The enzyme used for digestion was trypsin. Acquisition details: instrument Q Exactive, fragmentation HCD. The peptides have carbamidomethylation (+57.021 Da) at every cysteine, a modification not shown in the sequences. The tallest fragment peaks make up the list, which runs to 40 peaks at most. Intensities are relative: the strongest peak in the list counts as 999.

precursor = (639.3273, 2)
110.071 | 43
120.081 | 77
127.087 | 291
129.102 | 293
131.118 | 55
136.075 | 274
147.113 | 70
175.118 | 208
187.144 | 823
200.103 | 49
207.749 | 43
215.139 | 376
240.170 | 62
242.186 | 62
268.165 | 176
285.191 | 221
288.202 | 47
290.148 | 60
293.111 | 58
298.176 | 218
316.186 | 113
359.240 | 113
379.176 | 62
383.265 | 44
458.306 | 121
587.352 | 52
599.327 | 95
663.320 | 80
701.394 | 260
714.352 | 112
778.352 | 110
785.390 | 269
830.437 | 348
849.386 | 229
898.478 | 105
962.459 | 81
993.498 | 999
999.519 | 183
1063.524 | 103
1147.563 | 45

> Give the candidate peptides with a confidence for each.
TLTIADNGIGM[Oxidation]R
P(correct): 0.99

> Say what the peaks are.
y1 175.118 | a2 187.144 | b2 215.139 | b3-H2O 298.176 | b3 316.186 | y3 379.176 | y6-CH4SO 599.327 | y6 663.320 | y7-CH4SO 714.352 | y7 778.352 | y8-CH4SO 785.390 | y8 849.386 | y9-CH4SO 898.478 | y9 962.459 | y10-CH4SO 999.519 | y10 1063.524

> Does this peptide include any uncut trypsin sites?
There are none.

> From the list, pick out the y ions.
y1, y3, y6, y7, y8, y9 and y10.

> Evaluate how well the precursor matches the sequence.
Using the theoretical m/z of 639.3295, one obtains an error of -3.5 ppm.